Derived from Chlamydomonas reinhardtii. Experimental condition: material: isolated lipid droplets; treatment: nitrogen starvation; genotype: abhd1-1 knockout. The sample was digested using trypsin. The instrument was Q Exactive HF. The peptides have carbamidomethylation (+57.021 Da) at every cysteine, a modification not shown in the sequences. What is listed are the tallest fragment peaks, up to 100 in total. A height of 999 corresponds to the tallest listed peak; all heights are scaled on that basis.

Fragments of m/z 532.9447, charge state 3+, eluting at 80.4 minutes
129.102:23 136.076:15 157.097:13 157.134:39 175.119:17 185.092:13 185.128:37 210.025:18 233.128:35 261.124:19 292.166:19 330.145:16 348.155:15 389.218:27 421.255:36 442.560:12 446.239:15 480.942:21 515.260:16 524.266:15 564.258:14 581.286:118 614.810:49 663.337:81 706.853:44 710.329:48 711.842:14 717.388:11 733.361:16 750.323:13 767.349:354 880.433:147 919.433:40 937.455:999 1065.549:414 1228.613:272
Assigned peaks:
| m/z | ion |
|---|---|
| 175.119 | y1+ +R |
| 421.255 | y3+ +FV |
| 581.286 | y4+ +C |
| 710.329 | y5+ +E |
| 767.349 | y6+ +G |
| 880.433 | y7+ +I |
| 937.455 | y8+ +G |
| 1065.549 | y9+ +K |
| 1228.613 | y10+ +Y |
| 614.810 | y10++ |
| 663.337 | y11++ +P |
| 442.560 | y11+++ |
| 706.853 | y12++ +S |
| 185.128 | b2+ +LA |
| 717.388 | b7+ |
| 564.258 | y4-NH3+ |
| 750.323 | y6-NH3+ |
| 733.361 | y13-H2O++ |
| 157.134 | a2+ |
| 157.097 | internal SP-CO |
| 185.092 | internal SP |
| 233.128 | internal PY-CO |
| 261.124 | internal PY |
| 292.166 | internal YK |
| 330.145 | internal SPY-H2O |
| 348.155 | internal SPY |
| 389.218 | internal PYK |
| 446.239 | internal PYKG |
| 136.076 | imm Y |
First choice: LASPYKGIGECFVR (confident, 99%)
Molecular formula: C72H113N19O20S; Error: -0.5 ppm; Matched intensity: 95%; Backbone bonds with an ion: 11 of 13; Protein match: ADP,ATP carrier protein (ABT, P27080); Residues: 48-61; Organism: Chlamydomonas reinhardtii; Precursor neutral mass: 1595.812 Da